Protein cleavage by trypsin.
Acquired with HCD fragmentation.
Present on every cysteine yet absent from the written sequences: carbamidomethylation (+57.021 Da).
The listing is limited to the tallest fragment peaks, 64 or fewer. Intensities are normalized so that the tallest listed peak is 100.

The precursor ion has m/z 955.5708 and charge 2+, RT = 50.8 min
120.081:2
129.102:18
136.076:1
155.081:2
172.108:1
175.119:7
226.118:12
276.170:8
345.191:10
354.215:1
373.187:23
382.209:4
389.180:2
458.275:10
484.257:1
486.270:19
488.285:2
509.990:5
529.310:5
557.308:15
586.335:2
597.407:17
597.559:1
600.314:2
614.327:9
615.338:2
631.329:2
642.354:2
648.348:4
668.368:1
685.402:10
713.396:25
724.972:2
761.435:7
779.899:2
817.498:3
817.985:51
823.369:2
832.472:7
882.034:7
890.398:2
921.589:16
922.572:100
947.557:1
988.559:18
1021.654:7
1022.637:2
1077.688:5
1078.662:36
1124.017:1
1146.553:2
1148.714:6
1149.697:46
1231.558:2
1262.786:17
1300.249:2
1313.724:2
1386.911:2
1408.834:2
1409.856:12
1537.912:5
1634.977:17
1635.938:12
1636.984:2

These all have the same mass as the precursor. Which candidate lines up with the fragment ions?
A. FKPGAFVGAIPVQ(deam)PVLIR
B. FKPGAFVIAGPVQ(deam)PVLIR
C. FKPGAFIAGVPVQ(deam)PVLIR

C, FKPGAFIAGVPVQ(deam)PVLIR. Matched b and y ion counts: 13 for A, 13 for B and 17 for C.

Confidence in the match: almost certain, 99%
Interpreted peaks: 120.081 -> Imm-F; 155.081 -> internal PG; 175.119 -> y1; 226.118 -> internal PGA; 276.170 -> b2; 354.215 -> internal KPGA; 373.187 -> internal PGAF; 484.257 -> b5-NH3; 486.270 -> b10-NH3^2; 557.308 -> internal PGAFIA; 597.407 -> y5; 631.329 -> b6-NH3; 648.348 -> b6; 761.435 -> b7; 817.985 -> y16^2; 832.472 -> b8; 882.034 -> y17^2; 922.572 -> y8; 988.559 -> b10; 1078.662 -> y10; 1149.697 -> y11; 1262.786 -> y12; 1313.724 -> b13; 1409.856 -> y13; 1537.912 -> y15; 1634.977 -> y16